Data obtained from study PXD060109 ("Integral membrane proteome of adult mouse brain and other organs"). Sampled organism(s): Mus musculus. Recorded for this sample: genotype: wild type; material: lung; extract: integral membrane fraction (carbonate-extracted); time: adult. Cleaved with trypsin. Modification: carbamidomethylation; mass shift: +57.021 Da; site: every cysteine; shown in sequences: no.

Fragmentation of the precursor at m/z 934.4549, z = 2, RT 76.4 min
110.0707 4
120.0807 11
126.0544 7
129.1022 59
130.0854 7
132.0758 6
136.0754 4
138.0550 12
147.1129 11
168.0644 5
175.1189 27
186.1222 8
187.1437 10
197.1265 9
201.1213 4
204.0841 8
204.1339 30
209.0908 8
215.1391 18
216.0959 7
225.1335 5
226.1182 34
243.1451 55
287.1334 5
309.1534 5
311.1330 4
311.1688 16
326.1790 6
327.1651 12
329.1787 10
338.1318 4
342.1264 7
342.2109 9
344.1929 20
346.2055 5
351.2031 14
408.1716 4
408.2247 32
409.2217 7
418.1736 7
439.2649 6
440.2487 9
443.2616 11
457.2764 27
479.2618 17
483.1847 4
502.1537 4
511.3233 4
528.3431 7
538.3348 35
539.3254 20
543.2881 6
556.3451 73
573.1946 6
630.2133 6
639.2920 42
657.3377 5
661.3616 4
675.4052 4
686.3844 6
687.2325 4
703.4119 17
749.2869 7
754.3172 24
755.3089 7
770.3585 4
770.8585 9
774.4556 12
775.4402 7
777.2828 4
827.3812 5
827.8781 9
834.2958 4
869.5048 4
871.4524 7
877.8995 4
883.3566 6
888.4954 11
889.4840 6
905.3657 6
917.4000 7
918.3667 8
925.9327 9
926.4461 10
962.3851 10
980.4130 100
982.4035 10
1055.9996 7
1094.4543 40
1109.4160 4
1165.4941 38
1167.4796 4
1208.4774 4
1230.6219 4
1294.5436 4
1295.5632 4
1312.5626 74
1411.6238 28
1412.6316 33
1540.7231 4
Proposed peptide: ITNKVFANPEDCAGFGK, probability 0.99
Modified residues: only the fixed ones
Calculated monoisotopic mass: 1866.8934 Da
Intensity explained: 74%
Bonds covered: 15 of 16
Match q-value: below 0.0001
Protein match: Microsomal glutathione S-transferase 1 (Mgst1, Q91VS7)
Protein positions: 39-55
Measured neutral mass: 1866.895 Da
Residues the ladder does not order: I1-T2
Explained peaks: {"y1": 147.11, "y2": 204.13, "y3": 351.20, "y4": 408.22, "y5": 479.26, "y6": 639.29, "y7": 754.32, "y8": 883.36, "y9": 980.41, "y10": 1094.45, "y11": 1165.49, "y12": 1312.56, "y13": 1411.62, "y14++": 770.36, "y15++": 827.38, "b2": 215.14, "b3": 329.18, "b4": 457.28, "b5": 556.35, "b6": 703.41, "b7": 774.46, "b8": 888.50, "y1-H2O": 129.10, "y1-NH3": 130.09, "y2-H2O": 186.12, "y12-H2O": 1294.54, "b2-H2O": 197.13, "b3-H2O": 311.17, "b4-H2O": 439.26, "b4-NH3": 440.25, "b5-H2O": 538.33, "b5-NH3": 539.33, "b6-NH3": 686.38, "a2": 187.14, "parent-NH3++": 925.93, "TN internal": 216.10, "NK internal": 243.15, "TNK-H2O internal": 326.18, "PED internal": 342.13, "NKV internal": 342.21, "TNK internal": 344.19, "TNKV internal": 443.26, "PEDCA internal": 573.19, "PEDCAG internal": 630.21, "immonium F": 120.08, "y15++ M+1": 827.88, "y13 M+1": 1412.63}